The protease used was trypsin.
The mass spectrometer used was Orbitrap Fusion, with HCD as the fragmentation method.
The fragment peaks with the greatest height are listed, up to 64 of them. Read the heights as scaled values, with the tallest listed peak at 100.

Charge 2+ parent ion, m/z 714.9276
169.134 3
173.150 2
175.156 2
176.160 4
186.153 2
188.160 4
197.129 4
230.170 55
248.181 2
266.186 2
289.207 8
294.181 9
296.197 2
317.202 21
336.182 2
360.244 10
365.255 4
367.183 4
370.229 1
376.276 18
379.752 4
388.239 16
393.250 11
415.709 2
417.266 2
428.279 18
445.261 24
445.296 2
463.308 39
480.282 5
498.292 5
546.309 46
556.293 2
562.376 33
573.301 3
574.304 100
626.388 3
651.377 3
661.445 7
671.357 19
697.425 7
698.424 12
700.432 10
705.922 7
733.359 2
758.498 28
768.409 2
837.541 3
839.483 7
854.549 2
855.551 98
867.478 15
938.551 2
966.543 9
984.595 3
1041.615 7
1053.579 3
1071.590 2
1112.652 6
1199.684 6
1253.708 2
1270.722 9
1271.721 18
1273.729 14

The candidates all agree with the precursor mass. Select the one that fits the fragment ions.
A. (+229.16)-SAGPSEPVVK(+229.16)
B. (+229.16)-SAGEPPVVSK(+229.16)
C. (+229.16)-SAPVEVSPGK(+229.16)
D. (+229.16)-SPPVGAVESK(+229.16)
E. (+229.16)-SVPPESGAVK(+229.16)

Final answer: B, (+229.16)-SAGEPPVVSK(+229.16).

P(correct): 99%
Peak identities:
* 574.304 = b4
* 855.551 = y6
* 230.170 = tag ion
* 546.309 = a4
* 463.308 = y2
* 562.376 = y3
* 758.498 = y5
* 445.261 = b3
* 317.202 = b1
* 671.357 = b5
* 376.276 = y1
* 428.279 = y6++
* 388.239 = b2
* 867.478 = b7
* 393.250 = internal PPVV
* 360.244 = a2
* 966.543 = b8
* 294.181 = internal PPV
* 289.207 = a1
* 705.922 = precursor-H2O++
* 1041.615 = y8
* 839.483 = a7
* 661.445 = y4
* 1112.652 = y9
* 480.282 = internal PPVVS
* 379.752 = y5++
* 197.129 = internal PV
* 169.134 = internal PV-CO
* 837.541 = y6-H2O
* 1053.579 = b9
* 984.595 = y7
* 417.266 = a3
* 768.409 = b6
* 445.296 = y2-H2O
* 556.293 = b4-H2O
* 938.551 = a8
* 296.197 = internal PVV
* 370.229 = b2-H2O